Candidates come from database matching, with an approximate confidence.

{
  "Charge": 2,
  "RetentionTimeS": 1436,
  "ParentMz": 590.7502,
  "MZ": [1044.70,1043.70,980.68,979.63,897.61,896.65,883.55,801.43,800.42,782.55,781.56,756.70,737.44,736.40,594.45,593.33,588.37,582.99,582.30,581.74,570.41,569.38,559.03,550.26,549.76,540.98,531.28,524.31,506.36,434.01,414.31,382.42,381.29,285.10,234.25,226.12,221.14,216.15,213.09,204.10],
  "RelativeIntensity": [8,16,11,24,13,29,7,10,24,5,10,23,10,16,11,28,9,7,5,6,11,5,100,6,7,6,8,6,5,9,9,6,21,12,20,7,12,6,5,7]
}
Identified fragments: 234.25 is y2 +SK, 381.29 is y3 +F, 593.33 is y5 +PD, 781.56 is y7 +ST, 896.65 is y8 +D, 1043.70 is y9 +M[Oxidation], 285.10 is b2 +HM[Oxidation], 588.37 is b5 +DST, 800.42 is b7 +PD, 216.15 is y2-18, 570.41 is b5-18, 382.42 is y3 iso1, 594.45 is y5 iso1, 801.43 is b7 iso1, 897.61 is y8 iso1, 1044.70 is y9 iso1
Top candidate: HM[Oxidation]DSTPDFSK (confident, 99%)
Modified residues: oxidation on M2
Formula: C49H73N13O19S
Intensity explained: 43%
Stretches of unproven order: S4-T5, P6-D7, S9-K10

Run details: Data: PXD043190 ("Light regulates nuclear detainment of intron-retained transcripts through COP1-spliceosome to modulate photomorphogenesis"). Sample species: Arabidopsis thaliana. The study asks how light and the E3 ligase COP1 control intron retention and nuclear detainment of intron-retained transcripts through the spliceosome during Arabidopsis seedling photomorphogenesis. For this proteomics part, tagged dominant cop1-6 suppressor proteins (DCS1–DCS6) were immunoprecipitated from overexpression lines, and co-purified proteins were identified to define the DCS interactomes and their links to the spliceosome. Sample conditions: genotype: DCS4 overexpression (Flag tag); treatment: immunoprecipitation bait DCS4 (Flag tag). Enzymatic digestion was performed using trypsin. Which instrument and fragmentation? Orbitrap Fusion and HCD. The fragment scans are low resolution (about ±0.5 m/z).